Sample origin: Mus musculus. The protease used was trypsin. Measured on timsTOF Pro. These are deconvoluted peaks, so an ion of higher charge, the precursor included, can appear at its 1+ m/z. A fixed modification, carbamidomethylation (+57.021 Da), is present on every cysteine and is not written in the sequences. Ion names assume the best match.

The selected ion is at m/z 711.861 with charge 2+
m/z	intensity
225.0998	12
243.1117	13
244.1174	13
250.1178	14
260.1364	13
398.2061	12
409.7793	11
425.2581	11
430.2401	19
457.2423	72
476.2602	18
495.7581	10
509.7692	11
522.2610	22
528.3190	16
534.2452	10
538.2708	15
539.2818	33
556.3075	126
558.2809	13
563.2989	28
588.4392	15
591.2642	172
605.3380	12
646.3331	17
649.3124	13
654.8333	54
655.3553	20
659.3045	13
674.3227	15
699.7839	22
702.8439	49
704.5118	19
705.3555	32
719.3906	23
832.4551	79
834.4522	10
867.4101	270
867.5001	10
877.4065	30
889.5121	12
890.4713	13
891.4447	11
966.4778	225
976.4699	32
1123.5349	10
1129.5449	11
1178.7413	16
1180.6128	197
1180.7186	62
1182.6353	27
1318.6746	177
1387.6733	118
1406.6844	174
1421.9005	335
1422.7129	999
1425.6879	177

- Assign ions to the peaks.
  {"y4": 534.2452, "y5 +G": 591.2642, "y7 +YI": 867.4101, "y8 +V": 966.4778, "y9 +K(+86.04)": 1180.6128, "y10^2 +Q": 654.8333, "b2 +NQ": 243.1117, "b3 +K(+86.04)": 457.2423, "b4 +V": 556.3075, "b6 +YI": 832.4551, "b8^2 +GE": 509.7692, "y10-NH3^2": 646.3331, "b2-H2O": 225.0998, "b4-NH3": 539.2818, "b9-H2O": 1129.5449, "a4": 528.3190, "p-H2O^2": 702.8439, "p": 1422.7129}

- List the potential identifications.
  - NQK(+86.04)VYIGEEEK [0.90]

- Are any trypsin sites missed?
  There are none.

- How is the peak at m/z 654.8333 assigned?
  m/z 654.8333 is y10^2: the last 10 residues (QKVYIGEEEK), charge 2+.

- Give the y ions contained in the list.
  y4, y5, y7, y8, y9 and y10.